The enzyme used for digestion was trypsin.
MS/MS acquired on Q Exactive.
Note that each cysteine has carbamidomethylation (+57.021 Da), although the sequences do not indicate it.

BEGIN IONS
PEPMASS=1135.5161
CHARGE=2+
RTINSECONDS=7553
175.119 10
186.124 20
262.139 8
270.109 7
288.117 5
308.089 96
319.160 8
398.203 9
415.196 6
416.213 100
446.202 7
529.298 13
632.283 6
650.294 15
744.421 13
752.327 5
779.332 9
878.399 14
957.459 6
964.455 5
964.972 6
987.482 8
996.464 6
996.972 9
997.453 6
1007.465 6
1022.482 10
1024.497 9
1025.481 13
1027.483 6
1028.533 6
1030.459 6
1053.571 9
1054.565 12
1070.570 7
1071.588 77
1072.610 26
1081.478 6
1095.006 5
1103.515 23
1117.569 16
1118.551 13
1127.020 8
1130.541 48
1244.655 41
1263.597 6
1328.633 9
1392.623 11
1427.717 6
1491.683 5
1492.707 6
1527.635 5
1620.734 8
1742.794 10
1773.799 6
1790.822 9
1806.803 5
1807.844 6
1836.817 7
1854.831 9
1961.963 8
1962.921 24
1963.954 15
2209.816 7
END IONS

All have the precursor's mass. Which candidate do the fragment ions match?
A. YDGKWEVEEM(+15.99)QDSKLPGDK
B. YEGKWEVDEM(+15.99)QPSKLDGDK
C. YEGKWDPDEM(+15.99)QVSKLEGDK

A
Ion matches (b and y): 15 for A, 5 for B and 4 for C.

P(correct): 0.99
Peaks accounted for: 262.14: y2 | 319.16: y3 | 416.21: y4 | 529.30: y5 | 744.42: y7 | 1263.60: y11 | 1392.62: y12 | 1491.68: y13 | 1620.73: y14 | 1806.80: y15 | 996.46: y17^2 | 650.29: b5 | 779.33: b6 | 878.40: b7 | 1854.83: b15 | 398.20: y4-18 | 1328.63: y12-64 | 446.20: b4-18 | 632.28: b5-18 | 1790.82: b15-64 | 1836.82: b15-18 | 1103.52: prec-64^2 | 270.11: internal-PGD | 415.20: internal-WEV | 996.97: y17^2 iso1